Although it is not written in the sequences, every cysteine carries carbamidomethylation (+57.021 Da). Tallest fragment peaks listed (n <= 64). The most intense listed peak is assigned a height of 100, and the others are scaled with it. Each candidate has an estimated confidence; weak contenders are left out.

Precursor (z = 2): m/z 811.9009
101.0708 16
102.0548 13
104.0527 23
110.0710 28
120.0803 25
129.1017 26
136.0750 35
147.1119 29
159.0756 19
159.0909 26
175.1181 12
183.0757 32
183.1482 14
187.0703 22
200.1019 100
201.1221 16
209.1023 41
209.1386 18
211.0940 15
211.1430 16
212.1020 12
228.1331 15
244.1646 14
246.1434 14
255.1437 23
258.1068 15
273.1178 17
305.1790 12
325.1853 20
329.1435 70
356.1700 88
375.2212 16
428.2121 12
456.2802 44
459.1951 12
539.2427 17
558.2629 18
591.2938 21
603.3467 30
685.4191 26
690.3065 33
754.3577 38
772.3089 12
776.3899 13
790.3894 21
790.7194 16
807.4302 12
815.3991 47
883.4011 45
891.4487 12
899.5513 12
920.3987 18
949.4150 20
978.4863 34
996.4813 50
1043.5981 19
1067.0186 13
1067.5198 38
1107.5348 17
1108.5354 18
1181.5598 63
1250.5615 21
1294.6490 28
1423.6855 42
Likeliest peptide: AQELNALEYSEIDK (confidence 0.99)
Modifications: none; Formula: C70H111N17O27; Theoretical neutral mass: 1621.7835 Da; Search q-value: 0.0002; From protein: Alpha-actinin-1-like (LOC116297027, A0A6P8HXB0); Neutral mass: 1621.787 Da; Peptide ends: one end was not made by the enzyme; Stretches of unproven order: A1-Q2, S10-E11, I12-D13
Interpreted peaks: 147.11 y1 +K; 375.22 y3 +ID; 591.29 y5 +SE; 754.36 y6 +Y; 883.40 y7 +E; 996.48 y8 +L; 1067.52 y9 +A; 1181.56 y10 +N; 1294.65 y11 +L; 1423.69 y12 +E; 200.10 b2 +AQ; 329.14 b3 +E; 129.10 y1-H2O; 183.08 b2-NH3; 539.24 b5-NH3; 228.13 LN internal; 258.11 QE internal; 428.21 ELNA internal; 101.07 immonium Q; 102.05 immonium E; 136.08 immonium Y

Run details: Sample organism: Actinia fragacea. Conditions of this sample: extract: SDT buffer protein extract, trypsin digest. Enzyme: trypsin. The measurements were made on Q Exactive HF.